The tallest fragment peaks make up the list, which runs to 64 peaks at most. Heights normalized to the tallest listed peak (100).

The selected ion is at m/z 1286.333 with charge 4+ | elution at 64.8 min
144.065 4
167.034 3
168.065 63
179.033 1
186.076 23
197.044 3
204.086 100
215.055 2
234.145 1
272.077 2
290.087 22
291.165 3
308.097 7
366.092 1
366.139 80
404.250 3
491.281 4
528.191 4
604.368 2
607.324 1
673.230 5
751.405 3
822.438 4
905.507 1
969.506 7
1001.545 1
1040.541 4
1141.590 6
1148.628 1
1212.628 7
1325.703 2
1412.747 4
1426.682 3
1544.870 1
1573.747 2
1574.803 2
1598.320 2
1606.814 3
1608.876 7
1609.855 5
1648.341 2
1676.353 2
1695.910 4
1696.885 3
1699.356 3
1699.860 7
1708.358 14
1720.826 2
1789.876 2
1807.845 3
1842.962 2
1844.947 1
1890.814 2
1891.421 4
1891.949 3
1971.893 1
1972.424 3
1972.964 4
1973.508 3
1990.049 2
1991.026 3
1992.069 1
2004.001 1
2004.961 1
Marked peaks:
oxonium HexNAc fragment 144.065
oxonium HexNAc-2H2O 168.065
oxonium HexNAc-H2O 186.076
oxonium HexNAc 204.086
y2 234.145
oxonium NeuGc-H2O 290.087
y3 291.165
oxonium NeuGc 308.097
oxonium HexHexNAc 366.139
y4 404.250
y5 491.281
oxonium Hex2HexNAc 528.191
y6 604.368
b5 607.324
y7 751.405
y8 822.438
y9-CH4SO 905.507
y9 969.506
y10 1040.541
y11 1141.590
y12-CH4SO 1148.628
y12 1212.628
y13 1325.703
y14 1412.747
y16-CH4SO 1544.870
Y0^2+ 1606.814
y16 1608.876
y17 1695.910
Y1^2+ 1708.358
y18 1842.962
y19 1990.049
Top candidate: ELVHQSN(+1929.67)TSNIFFSPVSIATAFAM(+15.99)LSLGSK - 90%
Elemental formula: C217H345N41O99S
Intensity explained: 82%
Measured neutral mass: 5141.303 Da
Order not shown by the fragments: E1-Q5, S6-I11, P15-V16, S29-K30

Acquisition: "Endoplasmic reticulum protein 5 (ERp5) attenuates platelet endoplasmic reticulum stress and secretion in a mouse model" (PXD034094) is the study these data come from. Organism(s): Mus musculus. Sample conditions: genotype: wild type; material: platelet releasate; treatment: thrombin 0.5 U/ml; time: 5 min; sex: male. The protease here was trypsin. The fragmentation method was HCD, and the measurements were made on Q Exactive HF.